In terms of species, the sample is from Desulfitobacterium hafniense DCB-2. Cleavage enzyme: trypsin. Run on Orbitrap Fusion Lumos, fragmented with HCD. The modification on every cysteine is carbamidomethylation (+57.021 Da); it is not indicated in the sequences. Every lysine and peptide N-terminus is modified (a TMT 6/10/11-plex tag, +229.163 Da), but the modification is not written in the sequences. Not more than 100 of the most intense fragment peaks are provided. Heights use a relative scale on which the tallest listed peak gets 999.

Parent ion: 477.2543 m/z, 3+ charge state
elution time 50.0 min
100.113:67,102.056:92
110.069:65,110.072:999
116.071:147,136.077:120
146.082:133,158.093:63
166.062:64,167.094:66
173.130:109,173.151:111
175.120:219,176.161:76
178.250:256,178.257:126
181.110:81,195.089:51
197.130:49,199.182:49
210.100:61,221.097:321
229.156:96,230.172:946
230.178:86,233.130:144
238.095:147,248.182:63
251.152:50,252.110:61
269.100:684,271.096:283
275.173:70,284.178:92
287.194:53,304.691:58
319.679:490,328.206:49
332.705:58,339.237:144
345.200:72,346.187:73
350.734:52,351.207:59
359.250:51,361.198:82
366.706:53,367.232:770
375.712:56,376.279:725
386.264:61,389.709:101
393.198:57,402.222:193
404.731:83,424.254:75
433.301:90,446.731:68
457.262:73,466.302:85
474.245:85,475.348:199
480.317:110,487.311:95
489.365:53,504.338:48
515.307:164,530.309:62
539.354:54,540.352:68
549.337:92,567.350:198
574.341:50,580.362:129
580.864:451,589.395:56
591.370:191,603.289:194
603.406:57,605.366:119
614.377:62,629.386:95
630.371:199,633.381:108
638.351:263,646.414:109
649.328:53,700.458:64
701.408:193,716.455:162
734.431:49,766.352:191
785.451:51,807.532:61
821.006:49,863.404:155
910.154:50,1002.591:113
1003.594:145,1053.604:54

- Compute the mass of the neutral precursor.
  From (m/z − 1.00728) × 3 we get 1428.741 Da.

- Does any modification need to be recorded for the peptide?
  Nope.

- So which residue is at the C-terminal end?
  Arginine, written R.

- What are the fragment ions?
  102.056 E immonium, 110.072 H immonium, 136.077 Y immonium, 158.093 y1-NH3+, 175.120 y1+, 230.172 intact tag, 275.173 b3-H2O++, 284.178 b3++, 332.705 b4++, 339.237 a1+, 346.187 y3+, 367.232 b1+, 474.245 y4+, 480.317 b2+, 539.354 a3+, 549.337 b3-H2O+, 567.350 b3+, 603.289 y5+, 766.352 y6+, 863.404 y7+

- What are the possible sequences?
  HISPYEQGNR
How sure: almost certain, 99%
Close rivals: none

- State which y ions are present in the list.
  y1, y3, y4, y5, y6 and y7.

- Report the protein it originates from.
  SsrA-binding protein (smpB, B8FXV6), residues 64 to 73.

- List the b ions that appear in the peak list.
  b1, b2, b3 and b4.

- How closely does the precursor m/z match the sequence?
  Calculated m/z: 477.2510; error: +6.8 ppm.